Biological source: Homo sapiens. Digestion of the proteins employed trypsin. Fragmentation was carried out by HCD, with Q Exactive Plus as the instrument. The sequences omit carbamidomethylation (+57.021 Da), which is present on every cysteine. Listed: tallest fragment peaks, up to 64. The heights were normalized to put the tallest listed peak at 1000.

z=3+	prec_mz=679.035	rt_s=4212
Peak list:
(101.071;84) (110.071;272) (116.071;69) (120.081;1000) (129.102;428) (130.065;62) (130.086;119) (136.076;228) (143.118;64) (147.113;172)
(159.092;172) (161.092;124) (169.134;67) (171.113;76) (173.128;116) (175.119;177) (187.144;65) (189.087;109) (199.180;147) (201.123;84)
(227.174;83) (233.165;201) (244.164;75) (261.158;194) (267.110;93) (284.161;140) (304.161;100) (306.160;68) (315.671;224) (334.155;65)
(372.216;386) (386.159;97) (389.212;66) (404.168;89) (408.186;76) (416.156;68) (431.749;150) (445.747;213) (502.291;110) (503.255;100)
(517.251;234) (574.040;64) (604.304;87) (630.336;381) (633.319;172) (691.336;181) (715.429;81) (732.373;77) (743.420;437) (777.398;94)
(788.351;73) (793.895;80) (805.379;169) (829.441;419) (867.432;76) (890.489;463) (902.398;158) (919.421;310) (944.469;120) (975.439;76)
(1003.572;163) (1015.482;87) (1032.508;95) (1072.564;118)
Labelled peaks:
mz,ion
147.11,y(1) +K
261.16,y(2) +N
389.21,y(3) +Q
503.26,y(4) +N
604.30,y(5) +T
691.34,y(6) +S
805.38,y(7) +N
919.42,y(8) +N
1032.51,y(9) +L
267.11,b(2) +HE
404.17,b(3) +H
517.25,b(4) +I
630.34,b(5) +L
315.67,b(5)²⁺
743.42,b(6) +L
372.22,b(6)²⁺
890.49,b(7) +F
445.75,b(7)²⁺
1003.57,b(8) +L
502.29,b(8)²⁺
129.10,y(1)-H2O
130.09,y(1)-NH3
788.35,y(7)-NH3
902.40,y(8)-NH3
1015.48,y(9)-NH3
386.16,b(3)-H2O
715.43,a(6)
199.18,IL-CO internal
227.17,IL internal
101.07,imm Q
110.07,imm H
120.08,imm F
Suggested sequence: HEHILLFLLNNSTNQNK
Estimated confidence: strong, 90%
Modifications: none
Formula: C90H143N27O27
Monoisotopic mass: 2034.0647 Da
Matched intensity: 65%
Measured neutral mass: 2034.083 Da
Order taken from the database: H1-E2
Probably mixed in: TSIFWNDVKDPVSIEER [z=3] - y(1) 175.12, b(2) 189.09, y(2) 304.16, y(5) 633.32, y(7) 829.44, y(8) 944.47, y(9) 1072.56